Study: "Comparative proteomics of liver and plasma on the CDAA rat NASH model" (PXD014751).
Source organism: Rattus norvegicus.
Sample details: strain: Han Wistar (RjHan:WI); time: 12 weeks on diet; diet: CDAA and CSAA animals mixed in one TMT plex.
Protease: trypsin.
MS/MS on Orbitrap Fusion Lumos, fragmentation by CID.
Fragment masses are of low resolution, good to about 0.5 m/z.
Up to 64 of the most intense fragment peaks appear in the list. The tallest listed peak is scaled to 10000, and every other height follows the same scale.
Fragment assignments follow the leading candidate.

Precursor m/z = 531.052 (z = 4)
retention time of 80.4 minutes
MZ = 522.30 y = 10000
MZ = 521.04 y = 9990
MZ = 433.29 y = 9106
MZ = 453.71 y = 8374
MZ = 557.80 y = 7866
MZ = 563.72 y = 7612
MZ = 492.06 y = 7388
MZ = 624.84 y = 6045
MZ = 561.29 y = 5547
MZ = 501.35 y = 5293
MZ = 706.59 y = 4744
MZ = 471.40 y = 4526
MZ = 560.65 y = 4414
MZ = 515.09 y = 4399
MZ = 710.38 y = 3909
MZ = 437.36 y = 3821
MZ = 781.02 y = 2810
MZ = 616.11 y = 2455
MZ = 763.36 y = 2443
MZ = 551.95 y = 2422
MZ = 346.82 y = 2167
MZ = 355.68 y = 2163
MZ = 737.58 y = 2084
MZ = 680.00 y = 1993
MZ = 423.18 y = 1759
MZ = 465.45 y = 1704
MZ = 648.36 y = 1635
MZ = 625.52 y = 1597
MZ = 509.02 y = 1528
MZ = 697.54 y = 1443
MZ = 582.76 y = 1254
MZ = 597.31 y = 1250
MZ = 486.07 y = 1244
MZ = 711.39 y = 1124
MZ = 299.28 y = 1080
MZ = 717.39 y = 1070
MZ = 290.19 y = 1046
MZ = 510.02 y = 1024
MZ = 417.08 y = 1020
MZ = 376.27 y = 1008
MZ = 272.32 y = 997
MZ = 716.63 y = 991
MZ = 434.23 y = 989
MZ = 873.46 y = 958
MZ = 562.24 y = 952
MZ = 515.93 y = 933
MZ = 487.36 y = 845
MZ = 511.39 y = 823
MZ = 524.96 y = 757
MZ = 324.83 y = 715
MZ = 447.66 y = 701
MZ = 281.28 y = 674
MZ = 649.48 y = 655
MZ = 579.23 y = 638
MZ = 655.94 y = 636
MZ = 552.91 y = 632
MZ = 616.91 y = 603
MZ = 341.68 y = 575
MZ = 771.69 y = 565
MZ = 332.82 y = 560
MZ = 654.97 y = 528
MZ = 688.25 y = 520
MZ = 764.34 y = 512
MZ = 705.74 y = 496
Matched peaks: 281.28 is y3++; 299.28 is b3++; 324.83 is y4++; 355.68 is b4++; 376.27 is y1; 417.08 is y7+++; 433.29 is y2; 434.23 is y2 iso1; 437.36 is b5++; 453.71 is b7+++; 471.40 is y8+++; 501.35 is b6++; 521.04 is b9+++; 560.65 is y6++; 561.29 is y3; 562.24 is y3 iso1; 563.72 is b10+++; 579.23 is b3-H2O; 597.31 is b3; 624.84 is y7++; 648.36 is y4; 649.48 is y4 iso1; 680.00 is b7++; 706.59 is y8++; 710.38 is b4; 711.39 is b4 iso1; 737.58 is b8++; 763.36 is y5; 764.34 is y5 iso1; 781.02 is b9++; 873.46 is b5 or b11++
Plausible peptides:
#1 (tmt)-HETLYQK(tmt)DSQGK(tmt), probability 99%
Calculated mass: 2120.1835 Da
Intensity explained: 61%
Bond coverage: 9 of 11
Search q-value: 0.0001
Taxon: Rattus norvegicus
Precursor neutral mass: 2120.179 Da
Cleavage: one end was not made by the enzyme